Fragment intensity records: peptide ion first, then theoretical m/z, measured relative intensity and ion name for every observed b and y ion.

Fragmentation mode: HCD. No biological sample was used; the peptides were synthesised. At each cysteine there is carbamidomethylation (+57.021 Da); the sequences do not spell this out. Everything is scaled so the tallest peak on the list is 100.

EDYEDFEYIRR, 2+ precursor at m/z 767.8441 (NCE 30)
1360.569: 7 b10
998.505: 1 y7
928.321: 1 b7
883.478: 5 y6
799.278: 1 b6
703.323: 12 y10^2
652.210: 2 b5
645.809: 100 y9^2
607.367: 5 y4
564.278: 2 y8^2
499.756: 16 y7^2
442.243: 70 y6^2
408.140: 6 b3
245.077: 6 b2
175.119: 18 y1

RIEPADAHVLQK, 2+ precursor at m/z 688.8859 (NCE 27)
1230.659: 4 b11
1102.600: 45 b10
989.516: 48 b9
978.537: 16 y9
890.448: 21 b8
753.389: 22 b7
695.420: 37 y6
682.352: 64 b6
624.383: 5 y5
615.833: 100 b11^2
551.804: 61 b10^2
495.262: 84 b9^2
487.324: 14 y4
445.728: 68 b8^2
399.235: 25 b3
388.255: 48 y3
275.171: 32 y2
147.113: 10 y1

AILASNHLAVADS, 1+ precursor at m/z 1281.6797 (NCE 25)
1176.637: 47 b12
1097.559: 7 y11
1061.610: 41 b11
990.573: 100 b10
984.474: 6 y10
913.437: 5 y9
891.505: 66 b9
826.405: 6 y8
820.468: 68 b8
712.362: 15 y7
707.383: 42 b7
369.250: 2 b4

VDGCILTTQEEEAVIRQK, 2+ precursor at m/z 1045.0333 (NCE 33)
1657.912: 7 y14
1544.828: 57 y13
1431.744: 100 y12
1330.696: 72 y11
1229.648: 38 y10
1101.590: 31 y9
972.547: 22 y8
937.986: 9 y16^2
843.505: 19 y7
829.460: 7 y14^2
716.376: 11 y12^2
714.462: 20 y6
643.425: 12 y5
545.239: 15 b5
544.357: 21 y4
432.155: 32 b4
431.272: 21 y3
272.124: 12 b3
215.103: 11 b2
147.113: 3 y1

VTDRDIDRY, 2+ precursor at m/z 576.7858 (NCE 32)
815.389: 100 b7
681.320: 20 y5
587.278: 57 b5
566.293: 36 y4
486.249: 50 b8^2
472.251: 22 b4
419.214: 81 y6^2
338.182: 89 y2
201.123: 13 b2
182.081: 55 y1

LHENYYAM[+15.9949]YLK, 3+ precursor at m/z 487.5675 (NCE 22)
1201.498: 1 b9
1038.435: 2 b8
891.400: 2 b7
820.362: 8 b6
804.396: 24 y6
657.299: 81 b5
641.333: 100 y5
601.253: 1 b9^2
570.296: 20 y4
519.721: 2 b8^2
494.236: 19 b4
484.233: 3 y7^2
446.203: 2 b7^2
423.260: 6 y3
410.685: 3 b6^2
402.702: 11 y6^2
380.193: 1 b3
329.153: 2 b5^2
321.170: 8 y5^2
285.651: 1 y4^2
260.197: 2 y2
251.150: 4 b2
147.113: 5 y1

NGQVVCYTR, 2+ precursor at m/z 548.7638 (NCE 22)
982.477: 2 y8
925.456: 9 y7
797.397: 88 y6
698.329: 100 y5
599.261: 64 y4
498.267: 9 b5
491.742: 7 y8^2
463.232: 10 y7^2
439.230: 13 y3
399.202: 33 y6^2
399.199: 33 b4
349.668: 2 y5^2
300.134: 54 y4^2
300.130: 54 b3
276.167: 6 y2
175.119: 5 y1
172.072: 9 b2

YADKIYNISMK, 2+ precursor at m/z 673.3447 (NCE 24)
1199.577: 16 b10
1111.582: 37 y9
1068.536: 11 b9
996.555: 21 y8
981.504: 16 b8
868.460: 65 y7
755.376: 100 y6
754.377: 8 b6
592.312: 50 y5
591.813: 34 y10^2
591.314: 31 b5
556.294: 51 y9^2
498.781: 22 y8^2
478.269: 11 y4
478.230: 30 b4
365.185: 28 y3
350.135: 20 b3
278.153: 15 y2
235.108: 15 b2
147.113: 24 y1

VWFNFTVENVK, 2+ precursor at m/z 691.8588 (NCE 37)
1283.642: 2 y10
1097.563: 35 y9
950.494: 29 y8
836.451: 27 y7
694.335: 2 b5
689.383: 36 y6
588.335: 31 y5
547.266: 4 b4
489.267: 49 y4
433.223: 4 b3
360.224: 42 y3
286.155: 100 b2
246.181: 15 y2
147.113: 19 y1

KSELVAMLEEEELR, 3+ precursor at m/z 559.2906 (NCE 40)
1119.535: 2 y9
1048.498: 6 y8
917.457: 37 y7
872.491: 8 b8
804.373: 100 y6
759.407: 52 b7
675.331: 97 y5
628.366: 71 b6
557.329: 29 b5
546.288: 54 y4
458.261: 15 b4
417.246: 38 y3
345.177: 6 b3
288.203: 68 y2
216.134: 5 b2
175.119: 58 y1